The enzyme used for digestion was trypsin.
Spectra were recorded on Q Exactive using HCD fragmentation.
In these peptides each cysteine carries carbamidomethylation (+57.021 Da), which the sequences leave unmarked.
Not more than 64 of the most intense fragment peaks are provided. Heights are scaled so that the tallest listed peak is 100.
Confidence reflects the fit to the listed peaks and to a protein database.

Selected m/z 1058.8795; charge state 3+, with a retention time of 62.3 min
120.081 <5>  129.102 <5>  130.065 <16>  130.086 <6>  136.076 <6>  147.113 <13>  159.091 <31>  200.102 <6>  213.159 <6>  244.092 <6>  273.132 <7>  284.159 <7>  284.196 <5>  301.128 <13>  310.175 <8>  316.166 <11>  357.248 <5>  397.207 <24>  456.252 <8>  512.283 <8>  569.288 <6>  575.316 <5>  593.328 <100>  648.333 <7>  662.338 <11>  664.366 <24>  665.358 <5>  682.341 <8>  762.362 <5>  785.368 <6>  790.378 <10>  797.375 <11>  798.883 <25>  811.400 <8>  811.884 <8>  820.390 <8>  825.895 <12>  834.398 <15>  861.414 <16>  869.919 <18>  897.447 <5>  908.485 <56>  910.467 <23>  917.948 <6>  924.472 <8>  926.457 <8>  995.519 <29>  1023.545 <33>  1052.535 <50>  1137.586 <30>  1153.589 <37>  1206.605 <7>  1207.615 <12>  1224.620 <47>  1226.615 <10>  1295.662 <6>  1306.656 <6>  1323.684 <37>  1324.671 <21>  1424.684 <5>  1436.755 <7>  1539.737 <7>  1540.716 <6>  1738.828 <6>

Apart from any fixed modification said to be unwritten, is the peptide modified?
No.

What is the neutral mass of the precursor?
3173.617 Da = 3 × (m/z − 1.00728).

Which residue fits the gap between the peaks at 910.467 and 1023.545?
Measured gap 113.078 versus residue mass 113.084: a match to leucine or isoleucine (L/I).

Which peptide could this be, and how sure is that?
VEARPEDIINWTDGAALVATGSPFAPVSYK
Estimated confidence: very high
Other contenders: none close

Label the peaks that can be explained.
120.081 immonium F; 129.102 y1-H2O; 130.086 y1-NH3; 136.076 immonium Y; 147.113 y1; 159.091 immonium W; 200.102 internal GAA; 213.159 internal LV; 244.092 internal DGA; 273.132 internal NW-CO; 284.159 internal PVS; 284.196 internal ALV; 301.128 internal NW; 310.175 y2; 316.166 internal PFA; 397.207 y3; 456.252 b4; 512.283 b9(2+); 569.288 b10(2+); 575.316 y5-H2O; 593.328 y5; 662.338 b11(2+); 664.366 y6; 682.341 b6; 790.378 b14-NH3(2+); 797.375 b7; 798.883 b14(2+); 825.895 b15-NH3(2+); 834.398 b15(2+); 861.414 b16-NH3(2+); 869.919 b16(2+); 908.485 y8; 910.467 b8; 917.948 b17-NH3(2+); 926.457 b17(2+); 995.519 y9; 1023.545 b9; 1052.535 y10; 1137.586 b10; 1153.589 y11; 1206.605 y12-H2O; 1207.615 y12-NH3; 1224.620 y12; 1295.662 a11; 1306.656 b11-NH3; 1323.684 b11; 1424.684 b28-NH3(2+); 1436.755 y14; 1539.737 b13; 1738.828 b16